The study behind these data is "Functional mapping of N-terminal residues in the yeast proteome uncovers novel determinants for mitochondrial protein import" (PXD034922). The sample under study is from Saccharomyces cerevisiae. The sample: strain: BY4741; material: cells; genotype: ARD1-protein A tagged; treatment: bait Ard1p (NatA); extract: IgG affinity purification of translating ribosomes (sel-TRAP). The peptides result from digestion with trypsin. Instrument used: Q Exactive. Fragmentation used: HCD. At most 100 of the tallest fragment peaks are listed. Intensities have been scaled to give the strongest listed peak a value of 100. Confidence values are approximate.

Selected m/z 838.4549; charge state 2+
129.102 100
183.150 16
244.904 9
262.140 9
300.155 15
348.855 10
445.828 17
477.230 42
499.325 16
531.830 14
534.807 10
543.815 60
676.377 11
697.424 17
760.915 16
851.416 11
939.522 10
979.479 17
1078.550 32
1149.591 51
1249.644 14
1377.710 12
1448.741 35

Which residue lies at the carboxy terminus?
That is lysine (K).

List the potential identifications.
KVAEVAVQNFITNDK [very high]

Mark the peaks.
129.102: y1-18
262.140: y2
300.155: int VAE
477.230: y4
697.424: b7
851.416: y7
939.522: b9
979.479: y8
1078.550: y9
1149.591: y10
1377.710: y12
1448.741: y13